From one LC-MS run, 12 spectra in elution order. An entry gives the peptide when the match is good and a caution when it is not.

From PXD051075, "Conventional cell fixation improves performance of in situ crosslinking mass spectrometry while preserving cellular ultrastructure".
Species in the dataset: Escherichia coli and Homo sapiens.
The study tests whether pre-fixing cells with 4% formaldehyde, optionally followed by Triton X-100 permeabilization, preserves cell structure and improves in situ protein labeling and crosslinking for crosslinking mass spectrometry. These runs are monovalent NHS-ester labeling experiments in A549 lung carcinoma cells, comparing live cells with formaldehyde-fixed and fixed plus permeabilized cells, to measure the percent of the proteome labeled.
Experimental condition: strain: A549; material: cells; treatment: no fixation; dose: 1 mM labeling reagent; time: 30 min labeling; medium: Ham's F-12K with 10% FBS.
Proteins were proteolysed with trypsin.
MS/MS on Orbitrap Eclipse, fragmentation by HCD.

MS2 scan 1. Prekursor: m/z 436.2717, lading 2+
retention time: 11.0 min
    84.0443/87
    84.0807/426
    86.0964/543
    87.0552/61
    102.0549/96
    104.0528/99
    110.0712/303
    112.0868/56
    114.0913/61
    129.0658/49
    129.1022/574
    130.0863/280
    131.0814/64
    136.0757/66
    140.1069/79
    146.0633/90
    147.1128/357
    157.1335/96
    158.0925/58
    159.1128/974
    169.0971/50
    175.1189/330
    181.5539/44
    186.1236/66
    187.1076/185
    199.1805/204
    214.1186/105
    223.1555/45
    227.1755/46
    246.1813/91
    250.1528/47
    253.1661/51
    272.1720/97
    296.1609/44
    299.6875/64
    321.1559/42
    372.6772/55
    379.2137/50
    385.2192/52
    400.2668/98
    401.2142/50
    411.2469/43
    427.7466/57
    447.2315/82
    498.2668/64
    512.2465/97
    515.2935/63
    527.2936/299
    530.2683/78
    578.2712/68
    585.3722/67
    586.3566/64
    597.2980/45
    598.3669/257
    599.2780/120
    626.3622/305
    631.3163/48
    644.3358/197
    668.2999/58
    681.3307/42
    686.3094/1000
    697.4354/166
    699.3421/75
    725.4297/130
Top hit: unidentified

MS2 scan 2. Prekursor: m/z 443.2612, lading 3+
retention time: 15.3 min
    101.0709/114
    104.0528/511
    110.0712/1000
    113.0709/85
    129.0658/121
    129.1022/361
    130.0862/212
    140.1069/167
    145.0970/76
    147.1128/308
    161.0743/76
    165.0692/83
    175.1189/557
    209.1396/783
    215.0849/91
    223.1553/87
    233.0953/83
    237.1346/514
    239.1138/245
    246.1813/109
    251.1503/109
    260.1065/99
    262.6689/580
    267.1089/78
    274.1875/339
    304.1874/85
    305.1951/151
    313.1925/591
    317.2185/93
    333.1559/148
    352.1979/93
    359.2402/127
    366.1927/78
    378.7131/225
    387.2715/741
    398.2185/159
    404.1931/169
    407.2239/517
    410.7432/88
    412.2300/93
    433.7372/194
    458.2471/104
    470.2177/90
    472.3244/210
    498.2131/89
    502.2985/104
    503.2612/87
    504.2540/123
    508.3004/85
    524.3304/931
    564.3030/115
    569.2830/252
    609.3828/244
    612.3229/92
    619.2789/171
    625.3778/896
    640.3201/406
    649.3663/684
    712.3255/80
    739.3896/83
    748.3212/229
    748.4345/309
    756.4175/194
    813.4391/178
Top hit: unidentified

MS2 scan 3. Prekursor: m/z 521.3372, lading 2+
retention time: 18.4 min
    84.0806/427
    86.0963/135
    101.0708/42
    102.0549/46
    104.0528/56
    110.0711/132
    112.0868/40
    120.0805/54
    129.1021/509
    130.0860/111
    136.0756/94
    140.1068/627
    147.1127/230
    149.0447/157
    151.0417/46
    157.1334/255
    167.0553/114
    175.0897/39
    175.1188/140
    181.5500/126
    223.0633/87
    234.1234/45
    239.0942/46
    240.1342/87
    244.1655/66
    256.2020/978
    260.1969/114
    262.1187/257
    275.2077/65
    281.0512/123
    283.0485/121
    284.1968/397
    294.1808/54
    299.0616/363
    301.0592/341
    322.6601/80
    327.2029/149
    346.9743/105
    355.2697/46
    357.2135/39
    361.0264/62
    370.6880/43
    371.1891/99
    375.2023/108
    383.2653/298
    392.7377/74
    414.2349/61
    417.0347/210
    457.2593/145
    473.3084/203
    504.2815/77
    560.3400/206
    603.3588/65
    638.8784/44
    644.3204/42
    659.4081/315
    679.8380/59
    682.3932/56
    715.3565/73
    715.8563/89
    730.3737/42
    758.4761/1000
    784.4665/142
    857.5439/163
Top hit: K[Propionyl]VVVSPTKK [high, 90%]
Bond coverage: 7 of 8
Interpreted peaks: 84.0806 [K-NH3 immonium], 129.1021 [y1-H2O], 130.0860 [y1-NH3], 147.1127 [y1], 157.1334 [a1], 256.2020 [a2], 275.2077 [y2], 284.1968 [b2], 327.2029 [int(PTK)], 355.2697 [a3], 383.2653 [b3], 414.2349 [int(SPTK)], 473.3084 [y4], 560.3400 [y5], 659.4081 [y6], 758.4761 [y7], 857.5439 [y8]

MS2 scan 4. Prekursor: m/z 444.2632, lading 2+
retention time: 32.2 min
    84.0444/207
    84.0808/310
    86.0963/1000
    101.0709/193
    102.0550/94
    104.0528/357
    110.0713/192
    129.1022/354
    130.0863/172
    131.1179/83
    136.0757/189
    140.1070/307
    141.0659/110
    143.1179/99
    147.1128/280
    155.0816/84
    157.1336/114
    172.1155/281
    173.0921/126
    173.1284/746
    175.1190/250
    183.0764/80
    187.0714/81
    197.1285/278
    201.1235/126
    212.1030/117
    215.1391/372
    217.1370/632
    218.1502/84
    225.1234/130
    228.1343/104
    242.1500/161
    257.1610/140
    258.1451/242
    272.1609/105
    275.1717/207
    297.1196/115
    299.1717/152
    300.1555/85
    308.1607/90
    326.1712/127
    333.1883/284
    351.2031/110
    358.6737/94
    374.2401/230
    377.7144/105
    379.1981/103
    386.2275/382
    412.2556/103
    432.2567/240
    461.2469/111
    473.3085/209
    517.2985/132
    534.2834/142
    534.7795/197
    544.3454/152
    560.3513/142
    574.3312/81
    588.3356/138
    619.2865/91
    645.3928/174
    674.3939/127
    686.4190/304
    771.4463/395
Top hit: ELTAVVQK [high, 90%]
Bond coverage: 6 of 7
Interpreted peaks: 84.0444 [E-H2O immonium], 84.0808 [K-NH3 immonium], 86.0963 [L/I immonium], 101.0709 [Q immonium], 102.0550 [a1], 129.1022 [y1-H2O], 130.0863 [y1-NH3], 147.1128 [y1], 215.1391 [a2], 225.1234 [b2-H2O], 257.1610 [y2-H2O], 258.1451 [y2-NH3], 272.1609 [int(TAV)], 275.1717 [y2], 326.1712 [b3-H2O], 374.2401 [y3], 473.3085 [y4], 544.3454 [y5], 645.3928 [y6]

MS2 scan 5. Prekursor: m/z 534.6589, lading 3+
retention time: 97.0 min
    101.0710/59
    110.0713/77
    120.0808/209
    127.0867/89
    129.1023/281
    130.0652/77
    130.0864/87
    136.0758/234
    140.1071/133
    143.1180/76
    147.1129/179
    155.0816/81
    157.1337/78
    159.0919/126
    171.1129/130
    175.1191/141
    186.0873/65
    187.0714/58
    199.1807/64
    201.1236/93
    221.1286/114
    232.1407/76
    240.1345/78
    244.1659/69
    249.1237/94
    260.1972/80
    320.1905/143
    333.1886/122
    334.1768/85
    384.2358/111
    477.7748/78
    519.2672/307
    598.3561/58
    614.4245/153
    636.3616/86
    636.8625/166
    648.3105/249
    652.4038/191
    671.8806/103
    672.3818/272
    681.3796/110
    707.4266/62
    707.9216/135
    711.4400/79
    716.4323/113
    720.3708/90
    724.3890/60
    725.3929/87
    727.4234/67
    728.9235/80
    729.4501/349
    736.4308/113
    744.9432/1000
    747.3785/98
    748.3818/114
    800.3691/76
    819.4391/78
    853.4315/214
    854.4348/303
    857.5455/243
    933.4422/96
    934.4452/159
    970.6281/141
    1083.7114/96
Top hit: IGQGYLIKDGK[Propionyl]LIK [high, 85%]
Bond coverage: 10 of 13
Interpreted peaks: 101.0710 [Q immonium], 129.1023 [y1-H2O], 130.0864 [y1-NH3], 136.0758 [Y immonium], 143.1180 [a2], 147.1129 [y1], 171.1129 [b2], 186.0873 [int(GQ)], 260.1972 [y2], 334.1768 [int(GYL)], 614.4245 [y5], 652.4038 [y11++], 707.4266 [y12-H2O++], 707.9216 [y12-NH3++], 711.4400 [y6-H2O], 716.4323 [y12++], 729.4501 [y6], 736.4308 [y13-NH3++], 744.9432 [y13++], 857.5455 [y7], 970.6281 [y8], 1083.7114 [y9]

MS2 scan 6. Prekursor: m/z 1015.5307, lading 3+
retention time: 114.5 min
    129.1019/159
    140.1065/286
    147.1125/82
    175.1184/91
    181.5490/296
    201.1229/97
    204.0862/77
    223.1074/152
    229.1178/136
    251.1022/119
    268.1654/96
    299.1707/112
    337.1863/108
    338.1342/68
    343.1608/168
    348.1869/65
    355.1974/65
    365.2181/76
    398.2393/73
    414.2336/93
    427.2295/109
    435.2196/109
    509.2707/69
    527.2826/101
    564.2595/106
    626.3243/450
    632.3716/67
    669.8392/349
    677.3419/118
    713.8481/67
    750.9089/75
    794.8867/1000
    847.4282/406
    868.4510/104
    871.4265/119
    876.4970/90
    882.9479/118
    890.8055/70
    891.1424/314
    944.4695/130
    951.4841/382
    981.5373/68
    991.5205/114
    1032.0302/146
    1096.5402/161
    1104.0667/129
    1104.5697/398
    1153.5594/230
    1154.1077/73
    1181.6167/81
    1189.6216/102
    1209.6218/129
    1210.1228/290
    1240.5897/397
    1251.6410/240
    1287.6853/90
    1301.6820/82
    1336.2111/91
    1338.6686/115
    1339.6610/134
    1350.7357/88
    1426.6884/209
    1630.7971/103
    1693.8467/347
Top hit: VEGGVK[Propionyl]GGQIGLQAPGLSVSGPQGHLESGSGK picked at isotope +1 [high, 90%]
Bond coverage: 19 of 31
Interpreted peaks: 129.1019 [y1-H2O], 147.1125 [y1], 201.1229 [a2], 229.1178 [b2], 268.1654 [int(PGL)], 299.1707 [int(K[Propionyl]GG)], 343.1608 [b4], 348.1869 [y4], 355.1974 [int(PGLS)], 398.2393 [int(GGVK[Propionyl])], 427.2295 [int(K[Propionyl]GGQ)], 435.2196 [y5], 564.2595 [y6], 677.3419 [y7], 713.8481 [y15++], 847.4282 [y18++], 868.4510 [b9], 871.4265 [y9], 882.9479 [y19++], 981.5373 [b10], 1032.0302 [y22++], 1096.5402 [y11], 1153.5594 [y12], 1209.6218 [y26++], 1210.1228 [y26++ iso1], 1240.5897 [y13], 1301.6820 [y27++], 1339.6610 [y14], 1350.7357 [b14], 1426.6884 [y15], 1693.8467 [y18]

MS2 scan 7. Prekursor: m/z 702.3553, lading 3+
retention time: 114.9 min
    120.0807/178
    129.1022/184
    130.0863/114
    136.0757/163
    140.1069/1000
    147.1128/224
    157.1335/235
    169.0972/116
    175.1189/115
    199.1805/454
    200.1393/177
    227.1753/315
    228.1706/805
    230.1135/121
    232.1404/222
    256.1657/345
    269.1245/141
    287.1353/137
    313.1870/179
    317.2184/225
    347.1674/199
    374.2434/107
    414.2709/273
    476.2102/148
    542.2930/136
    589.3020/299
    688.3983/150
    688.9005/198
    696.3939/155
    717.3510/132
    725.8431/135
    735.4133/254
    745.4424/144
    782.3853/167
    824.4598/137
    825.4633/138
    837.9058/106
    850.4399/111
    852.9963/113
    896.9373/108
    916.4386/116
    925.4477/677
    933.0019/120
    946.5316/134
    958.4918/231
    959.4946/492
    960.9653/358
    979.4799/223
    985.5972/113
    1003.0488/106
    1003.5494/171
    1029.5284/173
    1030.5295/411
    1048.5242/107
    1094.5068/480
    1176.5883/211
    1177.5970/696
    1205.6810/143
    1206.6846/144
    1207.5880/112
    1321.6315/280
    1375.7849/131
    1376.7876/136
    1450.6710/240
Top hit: K[Propionyl]AGTQIENIDEDFRDGLK [high, 90%]
Bond coverage: 13 of 17
Interpreted peaks: 120.0807 [F immonium], 129.1022 [y1-H2O], 130.0863 [y1-NH3], 147.1128 [y1], 157.1335 [a1], 228.1706 [a2], 230.1135 [int(AGT)], 256.1657 [b2], 269.1245 [int(GTQ-H2O)], 287.1353 [int(GTQ)], 313.1870 [b3], 317.2184 [y3], 542.2930 [b5], 725.8431 [y12++], 735.4133 [y6], 782.3853 [y13++], 837.9058 [y14-NH3++], 850.4399 [y7], 896.9373 [y15++], 916.4386 [y16-H2O++], 925.4477 [y16++], 960.9653 [y17++], 979.4799 [y8], 1094.5068 [y9], 1207.5880 [y10], 1321.6315 [y11], 1450.6710 [y12]

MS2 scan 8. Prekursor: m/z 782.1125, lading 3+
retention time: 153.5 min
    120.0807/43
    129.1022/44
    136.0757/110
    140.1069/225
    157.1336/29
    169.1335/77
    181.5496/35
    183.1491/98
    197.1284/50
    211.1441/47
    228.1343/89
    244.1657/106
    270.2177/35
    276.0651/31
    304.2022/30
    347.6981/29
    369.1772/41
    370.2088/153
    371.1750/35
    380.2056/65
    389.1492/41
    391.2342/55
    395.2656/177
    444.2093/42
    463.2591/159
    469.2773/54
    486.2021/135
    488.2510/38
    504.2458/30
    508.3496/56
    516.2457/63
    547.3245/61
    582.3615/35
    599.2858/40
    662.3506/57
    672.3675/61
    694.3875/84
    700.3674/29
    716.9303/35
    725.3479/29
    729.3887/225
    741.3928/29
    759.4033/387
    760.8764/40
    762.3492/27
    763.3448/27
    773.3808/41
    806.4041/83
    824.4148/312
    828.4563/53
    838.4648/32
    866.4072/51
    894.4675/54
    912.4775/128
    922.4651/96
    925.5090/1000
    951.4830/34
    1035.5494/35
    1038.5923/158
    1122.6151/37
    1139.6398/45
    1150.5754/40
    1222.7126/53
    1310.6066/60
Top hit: GQK[Propionyl]VLDSGAPIK[Propionyl]IPVGPETLGR [low, 40%]
Interpreted peaks: 169.1335 [int(PV-CO)], 183.1491 [int(PI-CO)], 197.1284 [int(PV)], 211.1441 [int(PI)], 370.2088 [b3], 395.2656 [int(PIK[Propionyl])], 463.2591 [y9++], 469.2773 [b4], 508.3496 [int(PIK[Propionyl]I)], 582.3615 [b5], 672.3675 [y6], 716.9303 [y13++], 729.3887 [y7], 824.4148 [b8-NH3], 828.4563 [y8], 894.4675 [b9-H2O], 912.4775 [b9], 925.5090 [y9], 1038.5923 [y10], 1122.6151 [b11], 1222.7126 [y11]

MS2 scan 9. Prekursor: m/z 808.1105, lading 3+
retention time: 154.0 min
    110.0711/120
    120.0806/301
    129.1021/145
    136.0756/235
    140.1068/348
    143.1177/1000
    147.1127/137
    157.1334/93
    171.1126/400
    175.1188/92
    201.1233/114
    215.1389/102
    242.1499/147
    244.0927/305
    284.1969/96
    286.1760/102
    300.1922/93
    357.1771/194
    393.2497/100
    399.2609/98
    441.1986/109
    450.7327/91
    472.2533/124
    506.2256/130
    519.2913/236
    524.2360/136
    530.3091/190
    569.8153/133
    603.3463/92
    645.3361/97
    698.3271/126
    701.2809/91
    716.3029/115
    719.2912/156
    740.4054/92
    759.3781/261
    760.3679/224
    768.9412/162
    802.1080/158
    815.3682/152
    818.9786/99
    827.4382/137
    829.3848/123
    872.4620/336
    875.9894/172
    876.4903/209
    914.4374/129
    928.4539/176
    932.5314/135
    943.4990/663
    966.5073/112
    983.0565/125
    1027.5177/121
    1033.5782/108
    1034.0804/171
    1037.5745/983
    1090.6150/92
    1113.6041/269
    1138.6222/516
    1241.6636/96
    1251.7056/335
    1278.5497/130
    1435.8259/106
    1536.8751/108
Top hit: QDLTTLDVTK[Propionyl]LTPLSHEVISR [high, 90%]
Bond coverage: 14 of 20
Interpreted peaks: 110.0711 [H immonium], 175.1188 [y1], 244.0927 [b2], 300.1922 [int(VIS)], 357.1771 [b3], 399.2609 [int(TK[Propionyl]L)], 441.1986 [b4-NH3], 519.2913 [y9++], 569.8153 [y10++], 603.3463 [y5], 740.4054 [y6], 768.9412 [y13++], 802.1080 [precursor-H2O+++], 827.4382 [y7], 875.9894 [y15++], 876.4903 [y15++ iso1], 932.5314 [y16++], 966.5073 [b17-NH3++], 983.0565 [y17++], 1033.5782 [y18++], 1034.0804 [y18++ iso1], 1037.5745 [y9], 1138.6222 [y10], 1251.7056 [y11], 1435.8259 [y12], 1536.8751 [y13]

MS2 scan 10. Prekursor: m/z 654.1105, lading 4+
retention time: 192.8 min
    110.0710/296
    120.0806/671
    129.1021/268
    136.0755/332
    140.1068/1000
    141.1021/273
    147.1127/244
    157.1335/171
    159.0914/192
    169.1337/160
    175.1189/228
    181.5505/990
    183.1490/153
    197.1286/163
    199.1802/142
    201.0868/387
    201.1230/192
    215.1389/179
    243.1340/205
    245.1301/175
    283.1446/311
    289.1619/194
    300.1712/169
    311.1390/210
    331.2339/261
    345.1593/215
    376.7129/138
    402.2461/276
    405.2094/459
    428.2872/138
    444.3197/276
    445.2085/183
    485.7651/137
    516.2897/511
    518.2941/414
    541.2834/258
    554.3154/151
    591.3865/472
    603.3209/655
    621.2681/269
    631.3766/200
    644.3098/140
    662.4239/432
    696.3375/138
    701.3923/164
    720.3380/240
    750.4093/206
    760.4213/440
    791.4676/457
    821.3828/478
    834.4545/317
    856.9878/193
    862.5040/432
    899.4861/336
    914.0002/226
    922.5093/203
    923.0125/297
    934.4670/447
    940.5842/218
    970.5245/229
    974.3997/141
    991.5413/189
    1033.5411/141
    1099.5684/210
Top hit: IWNVHSVLNVLHSLVDK[Propionyl]SNINR [low, 40%]
Interpreted peaks: 110.0710 [H immonium], 159.0914 [W immonium], 175.1189 [y1], 289.1619 [y2], 300.1712 [b2], 402.2461 [y3], 516.2897 [y4], 603.3209 [y5], 750.4093 [b13++], 914.0002 [b16++]

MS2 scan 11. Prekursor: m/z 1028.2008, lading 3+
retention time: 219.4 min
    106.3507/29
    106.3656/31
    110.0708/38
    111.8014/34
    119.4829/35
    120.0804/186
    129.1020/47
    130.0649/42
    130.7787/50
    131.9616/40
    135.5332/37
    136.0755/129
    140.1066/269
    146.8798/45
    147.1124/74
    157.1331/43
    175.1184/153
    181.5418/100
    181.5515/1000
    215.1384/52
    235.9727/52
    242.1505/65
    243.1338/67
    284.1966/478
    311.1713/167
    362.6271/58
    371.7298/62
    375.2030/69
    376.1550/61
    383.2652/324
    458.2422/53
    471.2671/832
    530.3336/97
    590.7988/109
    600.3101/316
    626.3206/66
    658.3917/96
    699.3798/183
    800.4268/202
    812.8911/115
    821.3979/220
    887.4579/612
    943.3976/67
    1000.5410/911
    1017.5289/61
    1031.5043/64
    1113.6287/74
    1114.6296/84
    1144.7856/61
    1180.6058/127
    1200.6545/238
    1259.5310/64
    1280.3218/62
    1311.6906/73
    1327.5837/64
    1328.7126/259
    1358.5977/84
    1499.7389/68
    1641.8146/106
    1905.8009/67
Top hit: VK[Propionyl]VFQSSANYAENFIQSIISTVEPAQR [high, 90%]
Bond coverage: 18 of 26
Interpreted peaks: 120.0804 [F immonium], 136.0755 [Y immonium], 175.1184 [y1], 242.1505 [int(IQ)], 284.1966 [b2], 375.2030 [int(VFQ)], 383.2652 [b3], 471.2671 [y4], 530.3336 [b4], 590.7988 [b10++], 600.3101 [y5], 626.3206 [b11++], 658.3917 [b5], 699.3798 [y6], 800.4268 [y7], 812.8911 [b14-NH3++], 821.3979 [b14++], 887.4579 [y8], 1000.5410 [y9], 1017.5289 [b9], 1113.6287 [y10], 1114.6296 [y10 iso1], 1180.6058 [b10], 1200.6545 [y11], 1311.6906 [y12-NH3], 1328.7126 [y12]

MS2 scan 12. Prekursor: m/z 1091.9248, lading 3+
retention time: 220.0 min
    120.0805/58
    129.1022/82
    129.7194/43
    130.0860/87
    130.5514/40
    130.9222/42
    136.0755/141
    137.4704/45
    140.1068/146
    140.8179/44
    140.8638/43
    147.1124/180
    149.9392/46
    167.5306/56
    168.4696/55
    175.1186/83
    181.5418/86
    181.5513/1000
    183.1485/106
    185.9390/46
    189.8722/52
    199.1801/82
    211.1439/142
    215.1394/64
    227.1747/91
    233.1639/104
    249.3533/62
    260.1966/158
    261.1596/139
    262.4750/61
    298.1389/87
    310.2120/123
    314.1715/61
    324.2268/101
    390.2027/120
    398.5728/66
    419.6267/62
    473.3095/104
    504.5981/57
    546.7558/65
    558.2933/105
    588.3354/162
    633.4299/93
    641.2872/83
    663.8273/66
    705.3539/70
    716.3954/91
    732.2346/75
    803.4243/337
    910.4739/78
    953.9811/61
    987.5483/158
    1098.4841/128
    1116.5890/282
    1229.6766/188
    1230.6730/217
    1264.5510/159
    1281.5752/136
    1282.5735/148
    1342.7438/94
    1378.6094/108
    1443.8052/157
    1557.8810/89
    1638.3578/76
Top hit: FLESVEGNQNYPLLLLTLLEK[Propionyl]SQDNVIK [high, 90%]
Bond coverage: 15 of 27
Interpreted peaks: 120.0805 [F immonium], 129.1022 [y1-H2O], 130.0860 [y1-NH3], 136.0755 [Y immonium], 147.1124 [y1], 183.1485 [int(PL-CO)], 199.1801 [int(LL-CO)], 211.1439 [int(PL)], 215.1394 [int(LT)], 227.1747 [int(LL)], 233.1639 [a2], 260.1966 [y2], 261.1596 [b2], 314.1715 [int(EK[Propionyl])], 324.2268 [int(PLL)], 390.2027 [b3], 473.3095 [y4], 558.2933 [b5-H2O], 588.3354 [y5], 705.3539 [b6], 716.3954 [y6], 803.4243 [y7], 987.5483 [y8], 1116.5890 [y9], 1229.6766 [y10], 1230.6730 [y10 iso1], 1264.5510 [b11-NH3], 1281.5752 [b11], 1282.5735 [b11 iso1], 1342.7438 [y11], 1443.8052 [y12]